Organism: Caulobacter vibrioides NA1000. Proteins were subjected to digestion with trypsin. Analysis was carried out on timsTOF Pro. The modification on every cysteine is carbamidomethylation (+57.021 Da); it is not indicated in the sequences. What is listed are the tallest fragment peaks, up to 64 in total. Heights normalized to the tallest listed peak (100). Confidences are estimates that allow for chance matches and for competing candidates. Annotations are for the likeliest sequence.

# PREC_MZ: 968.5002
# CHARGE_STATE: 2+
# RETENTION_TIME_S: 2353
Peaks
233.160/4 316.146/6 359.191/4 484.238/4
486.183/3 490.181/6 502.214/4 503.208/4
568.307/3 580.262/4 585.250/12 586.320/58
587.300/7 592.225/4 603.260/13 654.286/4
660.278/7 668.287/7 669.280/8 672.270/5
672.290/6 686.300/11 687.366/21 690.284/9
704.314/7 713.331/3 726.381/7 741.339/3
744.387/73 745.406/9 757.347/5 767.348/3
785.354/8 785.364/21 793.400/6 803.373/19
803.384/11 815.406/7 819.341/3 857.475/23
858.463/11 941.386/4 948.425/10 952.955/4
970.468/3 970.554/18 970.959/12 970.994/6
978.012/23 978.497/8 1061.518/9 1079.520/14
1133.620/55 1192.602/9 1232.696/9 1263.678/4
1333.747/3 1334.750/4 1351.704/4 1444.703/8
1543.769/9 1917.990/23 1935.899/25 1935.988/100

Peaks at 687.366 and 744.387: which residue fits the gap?
Subtraction gives 57.021, which matches the residue mass of glycine (G) (57.021).

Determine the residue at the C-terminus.
Lysine (K)

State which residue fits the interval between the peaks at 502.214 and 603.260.
For a gap of 101.046, the match is threonine (T), with residue mass 101.048.

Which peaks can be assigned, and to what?
- precursor, 1935.988
- y8, 744.387
- y6, 586.320
- y11, 1133.620
- y9, 857.475
- b8-H2O, 785.364
- y7, 687.366
- b8, 803.373
- y10, 970.554
- b10, 1079.520
- b6, 603.260
- b6-H2O, 585.250
- b7-H2O, 686.300
- b9-H2O, 948.425
- b10-H2O, 1061.518
- b11, 1192.602
- y12, 1232.696
- y8-H2O, 726.381
- b7, 704.314
- b3, 316.146
- y13 M+1, 1334.750
- b5, 502.214
- y6-H2O, 568.307
- y13, 1333.747

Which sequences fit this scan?
ISDADTTVYILGTPGSTPK
Assignment confidence: almost certain, 99%

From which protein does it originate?
GumN superfamily protein (CCNA_00733, A0A0H3C5F2), residues 48 to 66.

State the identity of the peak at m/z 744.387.
m/z 744.387: y8, the last 8 residues (GTPGSTPK), charge 1+.